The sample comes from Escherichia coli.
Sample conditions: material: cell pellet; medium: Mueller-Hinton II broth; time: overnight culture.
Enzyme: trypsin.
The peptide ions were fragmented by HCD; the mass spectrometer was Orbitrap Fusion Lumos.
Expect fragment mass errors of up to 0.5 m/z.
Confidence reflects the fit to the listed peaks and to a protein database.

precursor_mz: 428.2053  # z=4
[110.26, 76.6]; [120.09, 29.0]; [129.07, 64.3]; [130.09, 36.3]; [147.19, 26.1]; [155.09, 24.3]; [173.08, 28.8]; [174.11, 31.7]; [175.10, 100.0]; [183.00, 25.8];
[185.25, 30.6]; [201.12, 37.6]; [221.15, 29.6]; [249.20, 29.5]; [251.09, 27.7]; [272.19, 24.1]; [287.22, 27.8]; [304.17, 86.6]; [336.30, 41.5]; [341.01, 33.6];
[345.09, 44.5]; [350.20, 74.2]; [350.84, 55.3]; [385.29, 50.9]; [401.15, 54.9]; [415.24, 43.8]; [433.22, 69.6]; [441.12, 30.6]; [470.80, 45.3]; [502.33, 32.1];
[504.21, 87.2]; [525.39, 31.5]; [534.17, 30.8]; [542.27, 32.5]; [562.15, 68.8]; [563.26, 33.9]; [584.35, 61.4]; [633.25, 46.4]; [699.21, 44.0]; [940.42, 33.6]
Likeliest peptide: RFEEHLQHEAEER, probability 0.99
Modifications: none
Elemental formula: C72H108N24O25
Calculated mass: 1708.7917 Da
Precursor mass error: +0.2 ppm
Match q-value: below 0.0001
Protein match: Universal stress protein G (uspG, Q8XBT3)
Location: 57-69
Order taken from the database: R1-E4, L6-Q7, A10-E12
Annotation:
- F immonium, 120.09
- a1, 129.07
- y1, 175.10
- b2-NH3 or y2-NH3, 287.22
- y2 or b2, 304.17
- b5^2, 350.20
- y3 or b3, 433.22
- b7^2, 470.80
- y4, 504.21
- b4, 562.15
- b4+i, 563.26
- y5, 633.25
- b5, 699.21
- b7, 940.42